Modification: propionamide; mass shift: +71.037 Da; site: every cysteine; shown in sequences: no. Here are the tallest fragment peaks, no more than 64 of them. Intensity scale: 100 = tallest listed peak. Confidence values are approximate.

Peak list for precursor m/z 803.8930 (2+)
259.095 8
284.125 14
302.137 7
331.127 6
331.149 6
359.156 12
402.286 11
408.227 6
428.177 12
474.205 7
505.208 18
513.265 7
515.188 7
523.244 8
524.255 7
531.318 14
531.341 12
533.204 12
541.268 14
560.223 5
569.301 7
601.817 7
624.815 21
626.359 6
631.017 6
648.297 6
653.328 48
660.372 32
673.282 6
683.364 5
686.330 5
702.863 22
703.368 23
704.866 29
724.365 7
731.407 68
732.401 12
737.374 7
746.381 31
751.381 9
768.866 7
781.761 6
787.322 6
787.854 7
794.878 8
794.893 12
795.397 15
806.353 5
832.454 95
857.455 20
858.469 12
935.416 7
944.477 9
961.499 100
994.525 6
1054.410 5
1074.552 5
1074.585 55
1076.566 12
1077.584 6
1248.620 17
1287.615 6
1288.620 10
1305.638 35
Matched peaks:
- y(3), 402.286
- y(4), 531.318
- y(5), 660.372
- y(6), 731.407
- y(7), 832.454
- y(8), 961.499
- y(9), 1074.585
- y(10), 1248.620
- y(10)++, 624.815
- y(11), 1305.638
- y(11)++, 653.328
- y(12)++, 702.863
- y(13)++, 746.381
- b(3), 302.137
- b(4), 359.156
- b(5), 533.204
- y(8)-NH3, 944.477
- y(11)-NH3, 1288.620
- y(13)-H2O++, 737.374
- b(3)-H2O, 284.125
- b(5)-H2O, 515.188
- a(5), 505.208
- parent-H2O++, 794.893
- internal EE, 259.095
- internal GCLE, 474.205
- y(12)++ isotope, 703.368
- parent-H2O++ isotope, 795.397
ID: DSVGCLETAEEVKR
Estimated probability: 99%
Runners-up: none in contention
PTMs: only the fixed ones
Chemical formula: C65H111N19O26S
Mass error: +2.9 ppm
Matched intensity: 70%
Bonds covered: 11 of 13
Protein match: Myosin-9 (MYH9, P35579)
Residues: 1375-1388
Protein's organism: Homo sapiens
Precursor neutral mass: 1605.771 Da
Termini: one end was not made by the enzyme
Residues the ladder does not order: V12-R14

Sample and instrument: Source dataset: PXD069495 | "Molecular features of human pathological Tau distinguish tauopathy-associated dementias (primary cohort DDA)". The specimen is from Homo sapiens. Sample conditions: material: cerebral cortex; clinical group: Alzheimer disease; extract: sarkosyl-insoluble fraction. Proteins were proteolysed with trypsin. Instrument used: timsTOF Pro.